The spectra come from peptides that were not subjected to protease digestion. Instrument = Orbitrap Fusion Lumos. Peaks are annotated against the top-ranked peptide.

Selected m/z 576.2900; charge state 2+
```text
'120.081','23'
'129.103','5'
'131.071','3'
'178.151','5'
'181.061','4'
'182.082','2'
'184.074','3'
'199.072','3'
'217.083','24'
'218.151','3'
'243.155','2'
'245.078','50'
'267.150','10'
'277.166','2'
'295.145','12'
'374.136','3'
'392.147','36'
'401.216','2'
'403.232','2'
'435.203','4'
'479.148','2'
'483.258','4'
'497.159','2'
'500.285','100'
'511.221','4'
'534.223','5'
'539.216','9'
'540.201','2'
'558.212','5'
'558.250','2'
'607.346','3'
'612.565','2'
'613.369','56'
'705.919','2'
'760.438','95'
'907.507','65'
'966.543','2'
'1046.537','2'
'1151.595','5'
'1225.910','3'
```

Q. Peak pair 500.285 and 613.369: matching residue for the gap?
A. The spacing comes out at 113.084. That corresponds to leucine or isoleucine (L/I), residue mass 113.084.

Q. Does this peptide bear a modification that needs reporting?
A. Nope.

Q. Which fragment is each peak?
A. 403.232: y3 +REV | 500.285: y4 +P | 613.369: y5 +I | 760.438: y6 +F | 907.507: y7 +F | 245.078: b2 +DE | 392.147: b3 +F | 539.216: b4 +F | 483.258: y4-NH3 | 374.136: b3-H2O | 217.083: a2 | 511.221: a4 | 267.150: int. FF-CO | 295.145: int. FF | 120.081: immonium F

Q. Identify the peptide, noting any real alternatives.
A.
* DEFFIPREV (very high, 99%)

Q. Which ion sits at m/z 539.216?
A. The signal at m/z 539.216 corresponds to b4, namely the first 4 residues (DEFF), charge 1+.

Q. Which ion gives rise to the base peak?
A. m/z 500.285: y4, the last 4 residues (PREV), charge 1+.

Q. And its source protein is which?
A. Protein archease (ZBTB8OS, Q8IWT0), residues 103 to 111.